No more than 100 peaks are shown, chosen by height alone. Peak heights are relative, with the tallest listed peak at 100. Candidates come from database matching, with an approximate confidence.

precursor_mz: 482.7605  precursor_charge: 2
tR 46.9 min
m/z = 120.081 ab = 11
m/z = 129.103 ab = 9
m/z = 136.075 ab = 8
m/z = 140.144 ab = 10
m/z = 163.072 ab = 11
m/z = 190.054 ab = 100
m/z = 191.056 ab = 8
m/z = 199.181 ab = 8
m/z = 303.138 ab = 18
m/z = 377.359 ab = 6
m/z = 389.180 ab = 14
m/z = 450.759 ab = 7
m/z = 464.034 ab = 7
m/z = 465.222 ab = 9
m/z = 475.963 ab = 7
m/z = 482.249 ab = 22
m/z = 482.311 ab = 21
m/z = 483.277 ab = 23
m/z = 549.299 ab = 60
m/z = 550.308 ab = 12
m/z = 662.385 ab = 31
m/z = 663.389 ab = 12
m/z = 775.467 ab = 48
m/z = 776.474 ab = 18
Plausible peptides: {"[Acetyl]-M[Oxidation]TLSVLSR": 0.35, "[Acetyl]-M[Oxidation]LTSVLSR": 0.25}
The order of two neighbouring residues is in doubt.
Neutral mass: 963.506 Da
Annotation under the best match: 190.054 b1; 191.056 b1 isotope; 450.759 parent-CH4SO++; 775.467 y7; 776.474 y7 isotope

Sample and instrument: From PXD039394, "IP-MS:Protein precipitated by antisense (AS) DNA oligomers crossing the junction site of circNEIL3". Taxon: Homo sapiens. Sample details: strain: MDA-MB-231; material: cell lysate; treatment: pull-down with biotin-labelled antisense circNEIL3 junction probe; extract: streptavidin pull-down, gel band ~45 kDa. The proteins had been digested by trypsin. Acquisition: HCD on Q Exactive.